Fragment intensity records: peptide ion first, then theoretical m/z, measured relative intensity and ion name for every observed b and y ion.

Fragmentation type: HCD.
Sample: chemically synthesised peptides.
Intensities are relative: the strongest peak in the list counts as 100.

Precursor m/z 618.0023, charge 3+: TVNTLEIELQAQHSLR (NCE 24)
175.119 1 y1
201.123 21 b2
256.651 1 y4^2+
288.203 1 y2
315.166 3 b3
356.198 1 y6^2+
375.235 2 y3
416.214 2 b4
420.228 1 y7^2+
476.770 1 y8^2+
512.294 3 y4
529.298 1 b5
541.291 3 y9^2+
597.833 6 y10^2+
640.353 2 y5
658.341 1 b6
662.354 19 y11^2+
711.390 3 y6
718.896 16 y12^2+
769.420 15 y13^2+
771.425 1 b7
826.442 100 y14^2+
839.444 3 b15^2+
839.448 3 y7
875.976 2 y15^2+
900.467 1 b8
952.532 2 y8
1081.575 3 y9
1141.610 1 b10
1194.659 1 y10
1323.702 1 y11
1436.786 1 y12
1477.765 1 b13

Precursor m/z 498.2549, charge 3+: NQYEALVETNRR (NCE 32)
175.119 5 y1
243.109 12 b2
273.659 5 y4^2+
331.220 1 y2
338.180 5 y5^2+
387.714 12 y6^2+
406.172 1 b3
444.257 15 y7^2+
445.263 1 y3
479.775 53 y8^2+
544.296 68 y9^2+
546.311 2 y4
625.828 100 y10^2+
675.353 2 y5
689.857 5 y11^2+
774.422 2 y6
887.506 1 y7
958.543 1 y8

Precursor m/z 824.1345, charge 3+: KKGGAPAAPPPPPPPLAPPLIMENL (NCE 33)
129.102 28 b2^2+
132.102 13 y1
246.145 27 y2
375.187 5 y3
389.732 6 b9^2+
438.259 18 b10^2+
442.277 5 b5
486.785 18 b11^2+
506.228 4 y4
535.311 18 b12^2+
583.838 15 b13^2+
632.364 15 b14^2+
681.404 39 b8
737.432 11 b16^2+
772.951 100 b17^2+
778.457 8 b9
821.477 8 b18^2+
870.004 6 b19^2+
875.510 6 b10
926.546 43 b20^2+
972.562 5 b11
983.088 16 b21^2+
1069.615 5 b12
1544.895 4 b17

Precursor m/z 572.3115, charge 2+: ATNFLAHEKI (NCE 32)
132.102 29 y1
173.092 57 b2
260.197 45 y2
287.135 49 b3
389.239 24 y3
434.203 23 b4
486.269 25 y8^2+
526.298 72 y4
536.793 28 y9^2+
597.336 94 y5
710.420 98 y6
857.488 94 y7
884.426 46 b8
971.531 100 y8

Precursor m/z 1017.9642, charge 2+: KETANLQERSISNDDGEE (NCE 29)
148.060 9 y1
258.145 14 b2
359.193 11 b3
430.230 12 b4
564.178 11 y5
657.357 12 b6
765.253 20 y7
785.415 21 b7
793.892 61 b14^2+
851.406 94 b15^2+
879.916 21 b16^2+
944.438 100 b17^2+
1070.559 8 b9
1121.471 17 y10
1250.513 10 y11
1270.675 16 b11
1357.707 9 b12
1378.572 11 y12

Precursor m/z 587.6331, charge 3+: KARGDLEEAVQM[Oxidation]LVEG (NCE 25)
205.082 19 y2
304.150 5 y3
385.711 1 b7^2+
450.233 2 b8^2+
485.751 3 b9^2+
535.285 6 b10^2+
599.315 22 b11^2+
672.832 68 b12^2+
729.375 100 b13^2+
778.909 85 b14^2+
843.430 2 b15^2+
899.458 1 b8
970.495 1 b9
1069.564 2 b10

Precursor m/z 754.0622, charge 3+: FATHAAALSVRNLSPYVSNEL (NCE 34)
132.102 32 y1
219.113 18 b2
229.113 10 b4^2+
261.145 5 y2
300.150 5 b6^2+
375.187 6 y3
392.211 5 b8^2+
457.219 28 b4
528.257 49 b5
563.312 6 b11^2+
599.294 29 b6
620.333 23 b12^2+
646.336 6 y11^2+
670.331 27 b7
676.875 44 b13^2+
720.391 100 b14^2+
768.918 28 b15^2+
783.415 17 b8
850.449 53 b16^2+
899.984 8 b17^2+
969.515 8 b10
1352.743 7 b13
1439.775 12 b14

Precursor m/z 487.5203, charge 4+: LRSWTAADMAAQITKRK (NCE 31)
147.113 35 y1
270.192 5 b2
272.156 4 b4^2+
303.214 8 y2
322.679 7 b5^2+
349.543 2 y9^3+
357.224 3 b3
387.253 6 y6^2+
393.716 2 b7^2+
411.564 2 y11^3+
422.772 27 y7^2+
431.309 3 y3
451.230 2 b8^2+
458.290 62 y8^2+
468.926 1 y13^3+
523.811 63 y9^2+
532.357 19 y4
543.304 22 b4
581.324 100 y10^2+
616.843 90 y11^2+
644.352 36 b5
645.441 13 y5
652.361 40 y12^2+
715.389 62 b6
786.426 6 b7
844.536 11 y7
901.453 8 b8
915.573 7 y8

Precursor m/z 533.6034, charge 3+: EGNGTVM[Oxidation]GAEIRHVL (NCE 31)
132.102 17 y1
187.071 14 b2
231.170 11 y2
301.114 3 b3
319.211 8 y5^2+
447.761 47 y8^2+
521.279 100 y9^2+
524.330 10 y4
570.813 80 y10^2+
621.337 26 y11^2+
637.414 12 y5
649.848 31 y12^2+
706.869 11 y13^2+
735.380 13 y14^2+
766.457 17 y6
894.516 28 y8
1041.551 7 y9

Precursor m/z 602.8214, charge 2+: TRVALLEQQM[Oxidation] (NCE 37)
166.053 100 y1
258.156 17 b2
271.176 1 b5^2+
294.112 24 y2
327.719 2 b6^2+
357.224 8 b3
392.240 3 b7^2+
422.170 3 y3
428.262 33 b4
456.269 1 b8^2+
520.298 1 b9^2+
541.346 88 b5
551.213 1 y4
654.430 80 b6
664.297 1 y5
783.472 86 b7
911.531 34 b8
1039.589 11 b9